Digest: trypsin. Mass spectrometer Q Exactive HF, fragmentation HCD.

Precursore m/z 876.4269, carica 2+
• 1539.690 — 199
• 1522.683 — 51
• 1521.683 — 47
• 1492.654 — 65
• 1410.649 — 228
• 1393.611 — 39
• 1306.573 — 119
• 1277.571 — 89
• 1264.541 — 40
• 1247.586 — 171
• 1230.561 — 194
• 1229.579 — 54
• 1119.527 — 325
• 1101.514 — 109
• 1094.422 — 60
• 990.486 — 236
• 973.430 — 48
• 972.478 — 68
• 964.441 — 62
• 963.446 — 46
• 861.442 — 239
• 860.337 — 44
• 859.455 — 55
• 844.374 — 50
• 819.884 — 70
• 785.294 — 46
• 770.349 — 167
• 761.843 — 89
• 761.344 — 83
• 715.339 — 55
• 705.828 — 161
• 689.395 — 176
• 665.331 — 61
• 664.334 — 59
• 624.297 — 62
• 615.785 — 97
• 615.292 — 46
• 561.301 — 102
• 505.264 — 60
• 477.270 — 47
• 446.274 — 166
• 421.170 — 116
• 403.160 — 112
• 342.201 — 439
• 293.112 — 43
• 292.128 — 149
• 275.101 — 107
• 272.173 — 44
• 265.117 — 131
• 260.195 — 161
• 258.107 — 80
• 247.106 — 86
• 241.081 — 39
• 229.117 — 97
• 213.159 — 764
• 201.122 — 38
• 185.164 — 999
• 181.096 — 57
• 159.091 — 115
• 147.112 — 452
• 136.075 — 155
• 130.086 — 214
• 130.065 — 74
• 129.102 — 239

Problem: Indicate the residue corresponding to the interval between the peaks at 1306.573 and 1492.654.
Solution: They sit 186.081 apart, and that matches tryptophan (W) (residue mass 186.079).

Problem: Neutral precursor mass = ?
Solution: It comes to 1750.839 Da, via (m/z − 1.00728) × 2.

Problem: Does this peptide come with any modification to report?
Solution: No modification to report.

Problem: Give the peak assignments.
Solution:
  129.102 y1-H2O
  130.086 y1-NH3
  136.075 imm. Y
  147.112 y1
  159.091 imm. W
  185.164 a2
  201.122 internal VE-CO
  213.159 b2
  229.117 internal VE
  258.107 internal QE
  260.195 y2
  265.117 internal EY-CO
  275.101 internal EY-H2O
  292.128 internal YQ
  293.112 internal EY
  342.201 b3
  403.160 internal EYQ-H2O
  421.170 internal EYQ
  446.274 y3
  477.270 a4
  505.264 b4
  561.301 y4
  615.292 y10-H2O++
  615.785 y10-NH3++
  624.297 y10++
  689.395 y5
  705.828 y11++
  761.344 y12-H2O++
  761.843 y12-NH3++
  770.349 y12++
  819.884 y13++
  861.442 y7
  972.478 y8-H2O
  990.486 y8
  1101.514 y9-H2O
  1119.527 y9
  1229.579 y10-H2O
  1230.561 y10-NH3
  1247.586 y10
  1306.573 b11
  1393.611 y11-NH3
  1410.649 y11
  1492.654 b12
  1521.683 y12-H2O
  1522.683 y12-H2O 13C
  1539.690 y12

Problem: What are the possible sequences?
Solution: LVEYQEEGDKDWIK (0.99)

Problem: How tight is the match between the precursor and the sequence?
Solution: From the calculated m/z, 876.4280, an error of -1.2 ppm follows.

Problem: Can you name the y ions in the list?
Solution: y1, y2, y3, y4, y5, y7, y8, y9, y10, y11, y12 and y13.